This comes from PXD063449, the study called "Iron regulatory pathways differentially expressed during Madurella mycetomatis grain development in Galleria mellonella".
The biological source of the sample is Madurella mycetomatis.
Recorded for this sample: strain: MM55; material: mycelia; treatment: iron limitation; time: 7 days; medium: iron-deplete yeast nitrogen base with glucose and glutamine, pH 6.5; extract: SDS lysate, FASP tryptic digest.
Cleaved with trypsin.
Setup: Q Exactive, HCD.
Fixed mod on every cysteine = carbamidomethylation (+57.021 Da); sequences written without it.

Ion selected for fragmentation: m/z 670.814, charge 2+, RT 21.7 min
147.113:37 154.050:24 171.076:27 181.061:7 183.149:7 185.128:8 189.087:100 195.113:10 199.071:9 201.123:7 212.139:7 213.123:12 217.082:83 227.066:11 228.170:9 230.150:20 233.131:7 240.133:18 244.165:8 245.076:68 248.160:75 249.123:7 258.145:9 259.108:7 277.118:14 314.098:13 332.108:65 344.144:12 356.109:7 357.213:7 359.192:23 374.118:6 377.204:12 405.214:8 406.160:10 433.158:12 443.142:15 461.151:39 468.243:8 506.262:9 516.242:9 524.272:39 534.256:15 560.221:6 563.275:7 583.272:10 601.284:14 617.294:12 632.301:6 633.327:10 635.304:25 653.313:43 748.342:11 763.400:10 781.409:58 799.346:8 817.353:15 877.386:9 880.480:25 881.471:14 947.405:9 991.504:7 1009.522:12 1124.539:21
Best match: SEDEVKEFETK, probability 99%
Chemical formula: C57H89N13O24
Calculated monoisotopic mass: 1339.6143 Da
Bond coverage: 9 of 10
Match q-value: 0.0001
Precursor neutral mass: 1339.613 Da
Stretches of unproven order: S1-E2
Fragment matches:
y1 +K 147.113
y2 +T 248.160
y3 +E 377.204
y4 +F 524.272
y5 +E 653.313
y6 +K 781.409
y7 +V 880.480
y8 +E 1009.522
y9 +D 1124.539
b2 +SE 217.082
b3 +D 332.108
b4 +E 461.151
b5 +V 560.221
b7 +KE 817.353
y2-H2O 230.150
y3-H2O 359.192
y4-H2O 506.262
y5-H2O 635.304
y6-H2O 763.400
y8-H2O 991.504
b2-H2O 199.071
b3-H2O 314.098
b4-H2O 443.142
b7-H2O 799.346
b8-NH3 947.405
a2 189.087
a4 433.158
ED-H2O internal 227.066
VK internal 228.170
KE-H2O internal 240.133
ED internal 245.076
EF-CO internal 249.123
KE internal 258.145
EF-H2O internal 259.108
EF internal 277.118
DEV internal 344.144
EDE-H2O internal 356.109
EVK internal 357.213
EDE internal 374.118
KEF internal 405.214
EFE internal 406.160
KEFE internal 534.256